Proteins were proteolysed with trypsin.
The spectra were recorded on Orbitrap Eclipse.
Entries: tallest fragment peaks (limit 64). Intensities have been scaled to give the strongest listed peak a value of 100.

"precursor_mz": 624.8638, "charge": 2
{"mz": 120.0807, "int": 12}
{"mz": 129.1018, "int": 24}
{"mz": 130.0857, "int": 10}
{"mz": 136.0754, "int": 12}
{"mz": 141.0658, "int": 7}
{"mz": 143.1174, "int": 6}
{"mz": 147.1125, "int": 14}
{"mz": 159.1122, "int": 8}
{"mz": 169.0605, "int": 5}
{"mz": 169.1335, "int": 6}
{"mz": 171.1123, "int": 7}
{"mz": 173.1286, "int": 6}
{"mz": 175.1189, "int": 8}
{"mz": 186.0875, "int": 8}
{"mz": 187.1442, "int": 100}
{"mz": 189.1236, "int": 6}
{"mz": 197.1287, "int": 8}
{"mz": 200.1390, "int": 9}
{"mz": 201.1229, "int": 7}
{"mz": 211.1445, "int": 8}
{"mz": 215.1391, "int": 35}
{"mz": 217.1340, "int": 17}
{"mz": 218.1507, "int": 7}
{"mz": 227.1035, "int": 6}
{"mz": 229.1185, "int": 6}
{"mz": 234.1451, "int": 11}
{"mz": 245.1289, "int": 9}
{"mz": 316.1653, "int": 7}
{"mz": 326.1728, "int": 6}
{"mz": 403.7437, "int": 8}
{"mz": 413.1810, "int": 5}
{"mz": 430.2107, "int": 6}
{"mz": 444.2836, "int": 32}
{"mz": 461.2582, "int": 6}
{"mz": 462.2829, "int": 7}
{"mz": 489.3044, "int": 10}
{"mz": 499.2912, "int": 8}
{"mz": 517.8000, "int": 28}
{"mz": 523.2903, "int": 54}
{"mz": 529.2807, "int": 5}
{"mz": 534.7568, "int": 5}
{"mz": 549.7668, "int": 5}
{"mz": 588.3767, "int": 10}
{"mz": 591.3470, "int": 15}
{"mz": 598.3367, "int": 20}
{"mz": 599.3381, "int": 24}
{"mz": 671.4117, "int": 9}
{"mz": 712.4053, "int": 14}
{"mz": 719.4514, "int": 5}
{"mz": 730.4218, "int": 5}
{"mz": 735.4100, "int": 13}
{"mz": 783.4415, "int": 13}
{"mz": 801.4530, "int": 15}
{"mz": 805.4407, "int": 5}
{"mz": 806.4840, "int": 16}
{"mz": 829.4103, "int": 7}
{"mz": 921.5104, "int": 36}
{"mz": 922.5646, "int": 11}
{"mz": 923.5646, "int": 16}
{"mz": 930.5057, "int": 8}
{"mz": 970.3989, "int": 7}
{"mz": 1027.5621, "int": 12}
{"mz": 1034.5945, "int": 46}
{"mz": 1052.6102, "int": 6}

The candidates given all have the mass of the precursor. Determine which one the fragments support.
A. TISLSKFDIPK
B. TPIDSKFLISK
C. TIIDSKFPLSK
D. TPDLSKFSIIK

C. Matched b and y ions: 4 for A, 2 for B, 13 for C and 1 for D.

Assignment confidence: confident
Peak identities: Imm-F at 120.0807, y1-H2O at 129.1018, y1-NH3 at 130.0857, y1 at 147.1125, internal-LS-CO at 173.1286, a2 at 187.1442, b2-H2O at 197.1287, internal-LS at 201.1229, internal-PL at 211.1445, b2 at 215.1391, internal-FP-CO at 217.1340, internal-ID at 229.1185, y2 at 234.1451, internal-FP at 245.1289, y7++ at 403.7437, y4 at 444.2836, y8++ at 461.2582, b9-H2O++ at 499.2912, y9++ at 517.8000, y5 at 591.3470, y6 at 719.4514, b7 at 805.4407, y7 at 806.4840, y8 at 921.5104, y9 at 1034.5945